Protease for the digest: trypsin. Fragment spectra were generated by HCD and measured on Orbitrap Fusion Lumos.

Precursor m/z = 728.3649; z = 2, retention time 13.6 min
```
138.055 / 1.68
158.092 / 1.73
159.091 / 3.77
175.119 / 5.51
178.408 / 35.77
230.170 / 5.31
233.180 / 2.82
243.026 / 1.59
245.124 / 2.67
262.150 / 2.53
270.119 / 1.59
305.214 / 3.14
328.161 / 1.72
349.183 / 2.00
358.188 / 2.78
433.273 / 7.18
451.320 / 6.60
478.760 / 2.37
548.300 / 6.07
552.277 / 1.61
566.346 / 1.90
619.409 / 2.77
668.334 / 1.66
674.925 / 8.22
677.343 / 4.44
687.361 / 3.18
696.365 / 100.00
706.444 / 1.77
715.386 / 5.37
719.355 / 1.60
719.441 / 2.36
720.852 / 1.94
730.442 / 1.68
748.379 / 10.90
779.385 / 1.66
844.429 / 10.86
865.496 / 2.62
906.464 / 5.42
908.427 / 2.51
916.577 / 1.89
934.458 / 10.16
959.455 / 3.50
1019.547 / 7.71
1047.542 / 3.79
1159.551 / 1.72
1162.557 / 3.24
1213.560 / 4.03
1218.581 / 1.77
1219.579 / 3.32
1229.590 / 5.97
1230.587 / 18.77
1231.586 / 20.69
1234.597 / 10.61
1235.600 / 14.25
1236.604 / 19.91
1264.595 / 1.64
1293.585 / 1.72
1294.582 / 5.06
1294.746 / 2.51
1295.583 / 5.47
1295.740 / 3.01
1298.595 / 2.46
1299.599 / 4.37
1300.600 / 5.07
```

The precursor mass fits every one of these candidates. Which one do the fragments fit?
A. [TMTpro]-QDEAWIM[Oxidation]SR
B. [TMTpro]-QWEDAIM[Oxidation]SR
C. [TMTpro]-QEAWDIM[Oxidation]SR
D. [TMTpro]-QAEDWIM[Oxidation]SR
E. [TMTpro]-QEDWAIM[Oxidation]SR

Result: A, [TMTpro]-QDEAWIM[Oxidation]SR. The b and y ions that match come to 10 for A, 5 for B, 5 for C, 6 for D and 7 for E.

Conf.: very strong
Annotated peaks: {"y1-NH3": 158.092, "imm W": 159.091, "y1": 175.119, "y2-NH3": 245.124, "y2": 262.150, "tag ion": 305.214, "b1": 433.273, "b2": 548.300, "b3": 677.343, "prec-CH4SO++": 696.365, "y6-CH4SO": 715.386, "prec-H2O++": 719.355, "b4": 748.379, "y6": 779.385, "y7-CH4SO": 844.429, "a5": 906.464, "y7": 908.427, "b5": 934.458, "y8-CH4SO": 959.455, "a6": 1019.547, "b6": 1047.542}